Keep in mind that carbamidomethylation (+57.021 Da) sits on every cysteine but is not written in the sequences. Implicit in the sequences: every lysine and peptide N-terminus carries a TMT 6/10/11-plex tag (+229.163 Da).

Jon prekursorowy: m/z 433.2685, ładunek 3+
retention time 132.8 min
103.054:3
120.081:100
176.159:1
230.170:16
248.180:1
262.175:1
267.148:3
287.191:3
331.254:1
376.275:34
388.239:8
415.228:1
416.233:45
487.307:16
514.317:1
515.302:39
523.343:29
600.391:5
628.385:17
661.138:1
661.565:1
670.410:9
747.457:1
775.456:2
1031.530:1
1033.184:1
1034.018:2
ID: GEVLFFK (0.80); alternatively GEVIFFK (0.15)
Neutral mass: 1296.784 Da
Interpreted peaks for the leading candidate: imm F = 120.081 | b2 = 416.233 | b3 = 515.302 | y1 = 376.275 | y2 = 523.343 | b4 = 628.385 | whole tag = 230.170 | a3 = 487.307 | y3 = 670.410 | a2 = 388.239 | a4 = 600.391 | b1 = 287.191 | b5 = 775.456 | a5 = 747.457 | y2++ = 262.175

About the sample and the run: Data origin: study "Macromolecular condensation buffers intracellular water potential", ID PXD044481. The specimen is from Mus musculus. enzyme=trypsin. Peptides were fragmented with HCD and the spectra were recorded on Q Exactive.